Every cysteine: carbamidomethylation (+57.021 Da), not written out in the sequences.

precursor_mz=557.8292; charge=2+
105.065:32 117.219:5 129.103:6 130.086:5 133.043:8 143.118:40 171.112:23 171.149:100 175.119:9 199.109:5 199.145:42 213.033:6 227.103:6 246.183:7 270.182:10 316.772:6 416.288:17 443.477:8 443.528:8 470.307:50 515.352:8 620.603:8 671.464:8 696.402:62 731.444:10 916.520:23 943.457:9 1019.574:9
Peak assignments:
m/z 246.18: y2 +VK
m/z 416.29: y4 +GL
m/z 515.35: y5 +V
m/z 916.52: y9
m/z 199.15: b2 +VV
m/z 270.18: b3 +A
m/z 129.10: y1-H2O
m/z 130.09: y1-NH3
m/z 171.15: a2
m/z 143.12: internal VA-CO
m/z 171.11: internal VA
Likeliest peptide: VVANSEVGLVK [0.99]
Modifications: none
Theoretical neutral mass: 1113.6394 Da
Precursor mass error: +4.0 ppm
Share of listed intensity explained: 53%
Cleavages seen: 5 of 10
Protein: FecR protein domain-containing protein (HMPREF9195_01861, A0AA87TEE5)
Neutral mass: 1113.644 Da
Stretches of unproven order: N4-E6, G8-L9, V10-K11

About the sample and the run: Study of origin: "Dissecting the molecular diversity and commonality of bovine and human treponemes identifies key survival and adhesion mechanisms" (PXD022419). Experimental condition: material: cell pellet. Enzyme: trypsin. Measured on Q Exactive.